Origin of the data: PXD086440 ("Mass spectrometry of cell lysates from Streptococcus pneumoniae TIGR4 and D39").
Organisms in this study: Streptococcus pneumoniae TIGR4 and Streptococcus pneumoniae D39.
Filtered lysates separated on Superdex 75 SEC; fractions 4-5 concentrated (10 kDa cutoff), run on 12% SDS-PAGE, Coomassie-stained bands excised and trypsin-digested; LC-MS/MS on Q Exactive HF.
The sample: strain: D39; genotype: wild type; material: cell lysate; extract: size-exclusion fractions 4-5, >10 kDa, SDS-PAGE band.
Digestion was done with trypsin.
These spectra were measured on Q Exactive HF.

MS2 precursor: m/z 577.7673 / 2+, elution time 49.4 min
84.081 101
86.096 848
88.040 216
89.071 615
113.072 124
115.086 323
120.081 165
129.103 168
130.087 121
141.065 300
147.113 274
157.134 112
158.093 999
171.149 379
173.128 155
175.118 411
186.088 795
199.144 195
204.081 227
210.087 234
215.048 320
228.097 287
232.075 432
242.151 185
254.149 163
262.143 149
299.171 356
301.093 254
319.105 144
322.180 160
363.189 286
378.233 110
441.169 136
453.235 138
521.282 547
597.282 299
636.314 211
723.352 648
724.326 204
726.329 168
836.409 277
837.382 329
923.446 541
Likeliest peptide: AC[Carbamidomethyl]SISDQAFR
Probability: 0.99
Next best: none in contention
Modifications: carbamidomethylation on C2; Matched intensity: 46%; Protein: Peptidase M24 family protein (SPD_0177, A0A0H2ZP73); Residues: 139-148; Organism: Streptococcus pneumoniae
Assigned peaks:
84.081 101 unknown
86.096 848 L/I immonium
88.040 216 D immonium
89.071 615 unknown
113.072 124 unknown
115.086 323 unknown
120.081 165 F immonium
129.103 168 unknown
130.087 121 unknown
141.065 300 unknown
147.113 274 unknown
157.134 112 unknown
158.093 999 y1-17
171.149 379 unknown
173.128 155 unknown
175.118 411 y1
186.088 795 unknown
199.144 195 unknown
204.081 227 a2
210.087 234 unknown
215.048 320 unknown
228.097 287 unknown
232.075 432 b2
242.151 185 unknown
254.149 163 unknown
262.143 149 unknown
299.171 356 unknown
301.093 254 b3-18
319.105 144 b3
322.180 160 unknown
363.189 286 unknown
378.233 110 unknown
441.169 136 unknown
453.235 138 y8-18^2
521.282 547 y4
597.282 299 unknown
636.314 211 y5
723.352 648 y6
724.326 204 unknown
726.329 168 unknown
836.409 277 y7
837.382 329 unknown
923.446 541 y8
Another precursor seems to contribute: NAIQESFTDK, 2+, precursor 576.78. Ions: y1 147.11, b2 186.09, b3 299.17, y3 363.19, y5 597.28, y6 726.33